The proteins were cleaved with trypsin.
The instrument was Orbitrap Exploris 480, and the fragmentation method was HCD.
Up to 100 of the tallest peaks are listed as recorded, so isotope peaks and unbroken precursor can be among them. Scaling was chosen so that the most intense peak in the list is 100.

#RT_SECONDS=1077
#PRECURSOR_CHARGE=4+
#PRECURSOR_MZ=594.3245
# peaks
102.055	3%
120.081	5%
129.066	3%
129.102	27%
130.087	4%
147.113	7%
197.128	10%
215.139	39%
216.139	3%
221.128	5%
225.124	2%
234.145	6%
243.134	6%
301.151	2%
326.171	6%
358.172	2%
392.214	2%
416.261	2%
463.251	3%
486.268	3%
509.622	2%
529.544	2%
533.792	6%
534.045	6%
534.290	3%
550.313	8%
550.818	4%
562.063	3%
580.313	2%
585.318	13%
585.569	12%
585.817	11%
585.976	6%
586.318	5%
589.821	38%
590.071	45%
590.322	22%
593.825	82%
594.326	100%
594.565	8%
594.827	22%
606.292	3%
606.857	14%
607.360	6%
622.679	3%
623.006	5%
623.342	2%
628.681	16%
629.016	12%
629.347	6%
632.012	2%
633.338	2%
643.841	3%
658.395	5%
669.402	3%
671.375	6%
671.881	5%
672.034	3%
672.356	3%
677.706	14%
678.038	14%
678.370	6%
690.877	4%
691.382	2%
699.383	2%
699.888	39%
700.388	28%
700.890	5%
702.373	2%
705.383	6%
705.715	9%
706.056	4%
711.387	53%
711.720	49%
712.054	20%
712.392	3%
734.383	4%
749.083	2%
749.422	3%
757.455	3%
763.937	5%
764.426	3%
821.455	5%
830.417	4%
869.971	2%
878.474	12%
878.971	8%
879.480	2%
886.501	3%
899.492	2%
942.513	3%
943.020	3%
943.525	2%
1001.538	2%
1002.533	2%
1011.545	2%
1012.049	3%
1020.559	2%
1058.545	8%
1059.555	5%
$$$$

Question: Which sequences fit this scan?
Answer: EITFKNDKGEIIRPQAAAGTSK
Probability correct: 95%
Next best: EITFKNDKGEIIRPQAATGASK 5%
Another sequence also explains some of the peaks.

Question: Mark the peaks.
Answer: precursor++++ = 594.33 | y20+++ = 711.39 | y20+++ iso1 = 711.72 | precursor-NH3++++ = 590.07 | a2+ = 215.14 | y14++ = 699.89 | precursor-H2O++++ = 589.82 | y14++ iso1 = 700.39 | y1-H2O+ = 129.10 | precursor-NH3++++ iso1 = 590.32 | y20+++ iso2 = 712.05 | y18+++ = 628.68 | y12++ = 606.86 | y19+++ = 677.71 | y19+++ iso1 = 678.04 | y18+++ iso1 = 629.02 | y17++ = 878.47 | y17++ iso1 = 878.97 | y11++ = 550.31 | y1+ = 147.11 | y13++ = 671.38 | y18+++ iso2 = 629.35 | y19+++ iso2 = 678.37 | y17+++ = 585.98 | b2+ = 243.13 | y20++++ = 533.79 | y20++++ iso1 = 534.05 | y2+ = 234.15 | b8+++ = 326.17 | y12++ iso1 = 607.36 | y13++ iso1 = 671.88 | y14++ iso2 = 700.89 | y15++ = 763.94 | Imm-F = 120.08 | b14++ = 821.46 | b7-H2O+ = 830.42 | y1-NH3+ = 130.09 | y14-H2O++ = 690.88 | y11++ iso1 = 550.82 | int(KNDK) = 486.27 | y21+++ iso1 = 749.42 | y21++++ = 562.06 | a1+ = 102.06 | y18++ = 942.51 | y20+++ iso3 = 712.39 | y5+ = 463.25 | y18++ iso1 = 943.02 | int(AG) = 129.07 | b19-H2O++ iso1 = 1012.05 | y14-H2O++ iso1 = 691.38 | y4+ = 392.21 | y21+++ = 749.08 | y15+++ = 509.62 | b19-H2O++ = 1011.55 | y18++ iso2 = 943.53 | int(KND) = 358.17 | b2-H2O+ = 225.12 | y17++ iso2 = 879.48 | b19++ = 1020.56 | y17-NH3++ = 869.97
Probably co-isolated: KGDEVEIIAGR/2 at m/z 593.82, with b3+ = 301.15 | y4+ = 416.26 | y7+ = 757.46 | y8+ = 886.50 | y10+ = 1058.55